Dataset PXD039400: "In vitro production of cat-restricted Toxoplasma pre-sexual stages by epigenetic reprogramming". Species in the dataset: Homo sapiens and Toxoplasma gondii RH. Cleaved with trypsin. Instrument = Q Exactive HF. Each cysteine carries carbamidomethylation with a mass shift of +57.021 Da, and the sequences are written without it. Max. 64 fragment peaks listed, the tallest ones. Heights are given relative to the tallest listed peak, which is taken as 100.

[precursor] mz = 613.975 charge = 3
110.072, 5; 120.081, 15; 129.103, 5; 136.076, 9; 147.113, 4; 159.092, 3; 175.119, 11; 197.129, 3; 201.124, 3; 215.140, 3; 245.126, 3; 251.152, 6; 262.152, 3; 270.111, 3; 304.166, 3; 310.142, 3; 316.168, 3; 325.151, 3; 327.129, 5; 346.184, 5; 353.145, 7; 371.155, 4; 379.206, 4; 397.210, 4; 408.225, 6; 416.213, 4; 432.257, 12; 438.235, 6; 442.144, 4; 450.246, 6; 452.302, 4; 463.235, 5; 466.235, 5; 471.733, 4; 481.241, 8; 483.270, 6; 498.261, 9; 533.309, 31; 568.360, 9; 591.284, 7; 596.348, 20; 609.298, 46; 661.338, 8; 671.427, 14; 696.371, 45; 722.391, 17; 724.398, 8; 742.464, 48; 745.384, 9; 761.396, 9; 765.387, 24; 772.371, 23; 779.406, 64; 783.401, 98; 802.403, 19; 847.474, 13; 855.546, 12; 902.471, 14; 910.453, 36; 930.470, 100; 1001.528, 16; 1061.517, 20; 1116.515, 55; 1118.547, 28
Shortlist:
1) HITEQIGMFSYTGLSR	99%
Molecular formula: C81H126N22O25S | Explained intensity: 62%
Annotation:
imm. H	110.072
imm. F	120.081
imm. Y	136.076
y1	175.119
internal-IT-H2O	197.129
internal-LS	201.124
internal-IT	215.140
y2-NH3	245.126
b2	251.152
y2	262.152
y4	432.257
b4-H2O	463.235
b4	481.241
y5	533.309
b5-H2O	591.284
b5	609.298
y6	696.371
b6	722.391
b7-H2O	761.396
y7-H2O	765.387
b7	779.406
y7	783.401
b8	910.453
y8	930.470
y9	1061.517
y10	1118.547